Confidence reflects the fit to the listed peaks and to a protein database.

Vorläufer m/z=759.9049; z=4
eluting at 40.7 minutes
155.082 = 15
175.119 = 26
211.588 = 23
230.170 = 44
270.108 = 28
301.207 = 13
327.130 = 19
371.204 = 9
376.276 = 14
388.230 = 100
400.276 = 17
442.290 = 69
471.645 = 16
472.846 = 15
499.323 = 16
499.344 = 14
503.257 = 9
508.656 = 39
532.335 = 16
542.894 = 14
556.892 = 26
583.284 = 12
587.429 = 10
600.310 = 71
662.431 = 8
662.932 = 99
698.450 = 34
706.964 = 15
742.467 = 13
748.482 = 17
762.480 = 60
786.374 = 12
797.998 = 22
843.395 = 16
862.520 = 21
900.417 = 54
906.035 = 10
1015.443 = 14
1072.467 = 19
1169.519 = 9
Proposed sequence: (tmt)-K(tmt)K(tmt)PAPDAQAESGPGDGGGEPDGGVR (prob. 99%)
Bonds covered: 19 of 24
Explained peaks:
internal-GP 155.08
y1 175.12
tag ion 230.17
internal-PGD 270.11
internal-GPGD 327.13
y4-NH3 371.20
y4 388.23
b6 3+ 442.29
b2 2+ 472.85
y5 503.26
b8 3+ 508.66
b9 3+ 532.34
b4 2+ 556.89
y6-NH3 583.28
b1 587.43
y6 600.31
b6 2+ 662.93
b7 2+ 698.45
b8 2+ 762.48
y8 786.37
b9 2+ 798.00
y9 843.40
b10 2+ 862.52
y10 900.42
b11 2+ 906.04
y11 1015.44
y12 1072.47
y13 1169.52

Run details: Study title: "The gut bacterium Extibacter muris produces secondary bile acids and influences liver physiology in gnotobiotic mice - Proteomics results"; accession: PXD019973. Taxonomy: Mus musculus. Sample details: material: liver. Digest: trypsin. MS used: Q Exactive HF.